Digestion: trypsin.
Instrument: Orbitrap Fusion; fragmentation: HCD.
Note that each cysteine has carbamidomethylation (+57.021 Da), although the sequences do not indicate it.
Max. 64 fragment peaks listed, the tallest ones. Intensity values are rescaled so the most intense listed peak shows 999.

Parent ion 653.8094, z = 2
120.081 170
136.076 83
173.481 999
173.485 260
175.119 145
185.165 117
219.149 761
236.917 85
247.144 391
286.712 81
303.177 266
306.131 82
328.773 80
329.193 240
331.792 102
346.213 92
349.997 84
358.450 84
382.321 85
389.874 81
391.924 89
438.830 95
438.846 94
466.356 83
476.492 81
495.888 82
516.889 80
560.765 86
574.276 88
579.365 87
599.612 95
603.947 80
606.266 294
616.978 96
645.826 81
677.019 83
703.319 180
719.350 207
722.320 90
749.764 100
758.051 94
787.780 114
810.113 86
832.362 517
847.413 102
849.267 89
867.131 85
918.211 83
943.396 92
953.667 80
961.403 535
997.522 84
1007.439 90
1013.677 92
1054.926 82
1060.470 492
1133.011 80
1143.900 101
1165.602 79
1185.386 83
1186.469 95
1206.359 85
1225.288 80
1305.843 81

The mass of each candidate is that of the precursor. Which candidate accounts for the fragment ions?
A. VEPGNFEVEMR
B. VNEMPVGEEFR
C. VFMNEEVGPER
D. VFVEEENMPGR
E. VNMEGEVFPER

D, VFVEEENMPGR. A count of matched b and y ions gives 1 for A, 1 for B, 3 for C, 9 for D and 1 for E.

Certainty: secure
What each peak is:
y1+ +R 175.119
y3+ +PG 329.193
y5+ +NM 574.276
y6+ +E 703.319
y7+ +E 832.362
y8+ +E 961.403
y9+ +V 1060.470
b2+ +VF 247.144
b3+ +V 346.213
y8-H2O+ 943.396
a2+ 219.149
imm(F) 120.081